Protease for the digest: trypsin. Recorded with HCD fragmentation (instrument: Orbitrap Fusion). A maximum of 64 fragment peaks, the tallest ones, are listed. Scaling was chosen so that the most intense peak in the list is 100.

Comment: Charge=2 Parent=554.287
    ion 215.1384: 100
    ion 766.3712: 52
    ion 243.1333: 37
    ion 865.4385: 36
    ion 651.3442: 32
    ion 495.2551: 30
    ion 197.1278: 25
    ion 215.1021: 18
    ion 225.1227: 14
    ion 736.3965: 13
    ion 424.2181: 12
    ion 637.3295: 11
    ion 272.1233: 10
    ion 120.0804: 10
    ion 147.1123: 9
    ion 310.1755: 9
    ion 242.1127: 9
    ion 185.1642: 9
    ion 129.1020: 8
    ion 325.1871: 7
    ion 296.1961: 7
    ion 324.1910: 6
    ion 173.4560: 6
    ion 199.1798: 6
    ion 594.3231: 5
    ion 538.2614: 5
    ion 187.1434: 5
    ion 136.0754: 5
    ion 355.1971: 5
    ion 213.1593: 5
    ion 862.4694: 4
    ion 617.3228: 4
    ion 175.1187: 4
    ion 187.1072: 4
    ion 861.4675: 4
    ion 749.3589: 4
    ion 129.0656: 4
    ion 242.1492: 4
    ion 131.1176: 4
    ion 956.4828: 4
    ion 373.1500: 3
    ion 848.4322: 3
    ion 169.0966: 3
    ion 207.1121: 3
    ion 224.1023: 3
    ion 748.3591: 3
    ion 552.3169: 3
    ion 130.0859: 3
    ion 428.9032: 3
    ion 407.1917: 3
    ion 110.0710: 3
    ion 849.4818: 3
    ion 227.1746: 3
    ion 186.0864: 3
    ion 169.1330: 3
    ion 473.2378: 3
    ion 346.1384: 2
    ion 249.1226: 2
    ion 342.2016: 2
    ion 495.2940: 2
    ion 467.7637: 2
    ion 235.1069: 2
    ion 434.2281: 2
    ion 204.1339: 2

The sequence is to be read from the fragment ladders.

The precursor sits at m/z 554.287 with charge 2+, so the neutral mass is 1106.559 Da.

Beginning at water plus a proton (19.018), read the y ions from the C-terminus:
y1 147.1123: +128.0945 = K
y2 310.1755: +163.0632 = Y
y3 424.2181: +114.0426 = N
y4 495.2551: +71.0370 = A
y5 594.3231: +99.0680 = V
y6 651.3442: +57.0211 = G
y7 766.3712: +115.0270 = D
y8 865.4385: +99.0673 = V
MH+ - last y ion: 242.13 = perhaps E + L/I, or K + N (order unknown)

b series, N-terminal residue first, counted from a proton (1.007):
b2 243.1333: +242.1260 = perhaps E + L/I, or K + N (order unknown)
b3 342.2016: +99.0683 = V

That gives [242.1260]VDGVANYK; these steps do not settle the rest.

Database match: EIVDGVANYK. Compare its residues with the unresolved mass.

242.1260 = EI (calculated 242.127)
The whole peptide comes to 1106.561 Da, against 1106.559 measured.

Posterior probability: 99%
Fragment assignments:
| m/z | ion |
|---|---|
| 129.10 | y_1-18 |
| 130.09 | y_1-17 |
| 136.08 | Y immonium |
| 147.11 | y_1 |
| 185.16 | internal IV-28 |
| 186.09 | internal AN |
| 187.11 | internal VD-28 |
| 213.16 | internal IV |
| 215.10 | internal VD |
| 215.14 | a_2 |
| 225.12 | b_2-18 |
| 243.13 | b_2 |
| 272.12 | internal VDG |
| 310.18 | y_2 |
| 324.19 | b_3-18 |
| 342.20 | b_3 |
| 407.19 | y_3-17 |
| 424.22 | y_3 |
| 495.26 | y_4 |
| 594.32 | y_5 |
| 651.34 | y_6 |
| 748.36 | y_7-18 |
| 766.37 | y_7 |
| 865.44 | y_8 |
Another precursor seems to contribute: ASTIVVAEYR (2+), giving y_1 175.12, y_4 538.26, y_5 637.33, y_6 736.40, y_7 849.48